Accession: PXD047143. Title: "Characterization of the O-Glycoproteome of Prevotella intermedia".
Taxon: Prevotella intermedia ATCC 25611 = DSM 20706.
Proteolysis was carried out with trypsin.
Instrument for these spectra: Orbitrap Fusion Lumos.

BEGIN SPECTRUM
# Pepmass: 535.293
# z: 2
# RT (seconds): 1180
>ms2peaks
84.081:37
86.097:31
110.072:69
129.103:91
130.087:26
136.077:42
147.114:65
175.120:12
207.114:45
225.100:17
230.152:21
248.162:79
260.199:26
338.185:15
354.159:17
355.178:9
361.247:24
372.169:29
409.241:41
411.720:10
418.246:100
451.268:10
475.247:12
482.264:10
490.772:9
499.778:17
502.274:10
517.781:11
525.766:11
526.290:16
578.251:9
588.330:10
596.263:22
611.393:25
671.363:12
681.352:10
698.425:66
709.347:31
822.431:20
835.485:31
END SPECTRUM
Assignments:
  147.114 y1 +K
  248.162 y2 +T
  361.247 y3 +L
  611.393 y5 +HI
  698.425 y6 +S
  835.485 y7 +H
  418.246 y7^2
  499.778 y8^2 +Y
  372.169 b3 +AYH
  596.263 b5 +SH
  709.347 b6 +I
  355.178 b6^2
  822.431 b7 +L
  411.720 b7^2
  129.103 y1-18
  130.087 y1-17
  230.152 y2-18
  409.241 y7-18^2
  490.772 y8-18^2
  354.159 b3-18
  578.251 b5-18
  207.114 a2
  681.352 a6
  526.290 parent-18^2
  225.100 internal HS
  338.185 internal SHI
  451.268 internal SHIL
  475.247 internal HSHI
  84.081 Imm-K-17
  86.097 Imm-L/I
  110.072 Imm-H
  136.077 Imm-Y
Candidates, best first:
  AYHSHILTK (0.99)
Intensity explained: 91%; Bonds covered: 8 of 8; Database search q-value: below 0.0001; Source protein: Large ribosomal subunit protein bL35 (rpmI, A0A0H5BL32); Position in protein: 27-35; Organism: Prevotella intermedia; Precursor neutral mass: 1068.571 Da